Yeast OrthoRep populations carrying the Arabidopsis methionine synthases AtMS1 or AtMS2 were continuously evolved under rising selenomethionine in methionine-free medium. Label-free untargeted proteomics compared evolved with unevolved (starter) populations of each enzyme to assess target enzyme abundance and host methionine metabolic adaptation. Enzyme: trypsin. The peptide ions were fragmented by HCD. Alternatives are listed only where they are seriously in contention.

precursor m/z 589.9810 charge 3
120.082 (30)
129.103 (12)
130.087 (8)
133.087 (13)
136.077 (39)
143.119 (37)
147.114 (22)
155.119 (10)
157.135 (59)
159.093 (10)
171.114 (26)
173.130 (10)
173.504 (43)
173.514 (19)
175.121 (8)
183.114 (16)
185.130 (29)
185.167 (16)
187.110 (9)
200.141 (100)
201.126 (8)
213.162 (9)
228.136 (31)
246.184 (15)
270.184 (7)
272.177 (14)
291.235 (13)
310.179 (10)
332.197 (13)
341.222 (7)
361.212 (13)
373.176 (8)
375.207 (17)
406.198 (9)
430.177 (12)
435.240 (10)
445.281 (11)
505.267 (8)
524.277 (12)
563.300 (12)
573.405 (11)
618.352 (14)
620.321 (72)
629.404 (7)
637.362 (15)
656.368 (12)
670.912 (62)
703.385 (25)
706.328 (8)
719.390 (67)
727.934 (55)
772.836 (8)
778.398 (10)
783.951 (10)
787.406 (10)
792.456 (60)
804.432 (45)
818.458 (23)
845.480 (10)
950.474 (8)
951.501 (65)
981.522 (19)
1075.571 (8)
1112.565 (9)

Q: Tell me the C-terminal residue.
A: Arginine, R.

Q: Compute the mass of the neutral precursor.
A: (m/z − 1.00728) × 3 = 1766.921 Da.

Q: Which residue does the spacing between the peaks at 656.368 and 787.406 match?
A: A difference of 131.038 is observed; it matches methionine (M), residue mass 131.040.

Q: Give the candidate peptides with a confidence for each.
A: {"AVVASDIMYVVGQYPR": "99%"}

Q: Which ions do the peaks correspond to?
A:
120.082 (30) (n/a)
129.103 (12) (n/a)
130.087 (8) (n/a)
133.087 (13) (n/a)
136.077 (39) (imm(Y))
143.119 (37) (a_2)
147.114 (22) (n/a)
155.119 (10) (n/a)
157.135 (59) (n/a)
159.093 (10) (n/a)
171.114 (26) (b_2)
173.130 (10) (n/a)
173.504 (43) (n/a)
173.514 (19) (n/a)
175.121 (8) (y_1)
183.114 (16) (n/a)
185.130 (29) (n/a)
185.167 (16) (n/a)
187.110 (9) (n/a)
200.141 (100) (n/a)
201.126 (8) (n/a)
213.162 (9) (n/a)
228.136 (31) (n/a)
246.184 (15) (n/a)
270.184 (7) (b_3)
272.177 (14) (y_2)
291.235 (13) (n/a)
310.179 (10) (n/a)
332.197 (13) (n/a)
341.222 (7) (b_4)
361.212 (13) (n/a)
373.176 (8) (VASD internal)
375.207 (17) (n/a)
406.198 (9) (n/a)
430.177 (12) (n/a)
435.240 (10) (y_3)
445.281 (11) (n/a)
505.267 (8) (n/a)
524.277 (12) (n/a)
563.300 (12) (y_4)
573.405 (11) (n/a)
618.352 (14) (n/a)
620.321 (72) (y_5)
629.404 (7) (n/a)
637.362 (15) (n/a)
656.368 (12) (b_7)
670.912 (62) (n/a)
703.385 (25) (n/a)
706.328 (8) (n/a)
719.390 (67) (y_6)
727.934 (55) (n/a)
772.836 (8) (n/a)
778.398 (10) (n/a)
783.951 (10) (n/a)
787.406 (10) (b_8)
792.456 (60) (n/a)
804.432 (45) (n/a)
818.458 (23) (y_7)
845.480 (10) (n/a)
950.474 (8) (b_9)
951.501 (65) (n/a)
981.522 (19) (y_8)
1075.571 (8) (n/a)
1112.565 (9) (y_9)

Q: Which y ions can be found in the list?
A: y1, y2, y3, y4, y5, y6, y7, y8 and y9.

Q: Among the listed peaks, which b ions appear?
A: b2, b3, b4, b7, b8 and b9.

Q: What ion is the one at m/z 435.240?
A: The peak at m/z 435.240 belongs to y_3, i.e. the last 3 residues (YPR), charge 1+.